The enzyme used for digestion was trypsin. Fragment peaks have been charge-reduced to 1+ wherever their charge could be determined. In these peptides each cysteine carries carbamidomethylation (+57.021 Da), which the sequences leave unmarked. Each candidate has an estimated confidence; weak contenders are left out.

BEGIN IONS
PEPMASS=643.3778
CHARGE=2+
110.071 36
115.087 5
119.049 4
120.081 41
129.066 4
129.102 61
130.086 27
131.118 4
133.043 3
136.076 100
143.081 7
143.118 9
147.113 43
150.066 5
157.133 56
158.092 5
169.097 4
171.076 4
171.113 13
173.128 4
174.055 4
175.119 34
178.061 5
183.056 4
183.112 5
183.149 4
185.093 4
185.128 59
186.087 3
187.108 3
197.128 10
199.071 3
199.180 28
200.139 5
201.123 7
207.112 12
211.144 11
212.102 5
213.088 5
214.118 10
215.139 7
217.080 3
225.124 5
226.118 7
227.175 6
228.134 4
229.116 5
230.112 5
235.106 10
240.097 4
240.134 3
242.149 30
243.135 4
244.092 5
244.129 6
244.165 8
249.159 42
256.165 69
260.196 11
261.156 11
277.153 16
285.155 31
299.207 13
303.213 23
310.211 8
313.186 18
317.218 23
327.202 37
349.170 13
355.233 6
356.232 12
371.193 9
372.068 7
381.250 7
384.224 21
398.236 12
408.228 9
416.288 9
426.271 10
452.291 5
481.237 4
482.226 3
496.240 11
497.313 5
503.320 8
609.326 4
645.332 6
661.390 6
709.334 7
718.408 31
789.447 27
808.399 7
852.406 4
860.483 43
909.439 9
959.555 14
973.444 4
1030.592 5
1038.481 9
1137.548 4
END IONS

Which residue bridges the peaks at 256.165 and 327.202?
A residue mass of 71.037, that of alanine (A), matches the observed gap of 71.037.

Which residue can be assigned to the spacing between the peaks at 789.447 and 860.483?
The interval measures 71.036 and matches alanine (A), residue mass 71.037.

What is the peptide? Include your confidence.
ALAAVAAGGTSVGIK (confidence 0.99)

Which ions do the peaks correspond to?
y1 = 147.113, y2 = 260.196, y3 = 317.218, y4 = 416.288, y5 = 503.320, y7 = 661.390, y8 = 718.408, y9 = 789.447, y10 = 860.483, y11 = 959.555, y12 = 1030.592, b2 = 185.128, b3 = 256.165, b4 = 327.202, b5 = 426.271, b6 = 497.313, y1-H2O = 129.102, y1-NH3 = 130.086, y3-H2O = 299.207, a2 = 157.133, int AGG = 186.087, int SVG-H2O = 226.118, int AAV = 242.149, int SVG = 244.129, int AAVA = 313.186, int LAAV = 355.233

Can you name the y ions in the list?
y1, y2, y3, y4, y5, y7, y8, y9, y10, y11 and y12.

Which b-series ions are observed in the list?
b2, b3, b4, b5 and b6.

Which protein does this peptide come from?
Proteasome subunit alpha type (LOC118278603, A0A2H1VM92, Spodoptera frugiperda), residues 25 to 39; the same sequence is also encoded elsewhere (other genes: 1).

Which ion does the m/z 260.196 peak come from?
That's y2 at m/z 260.196, in other words the last 2 residues (IK), charge 1+.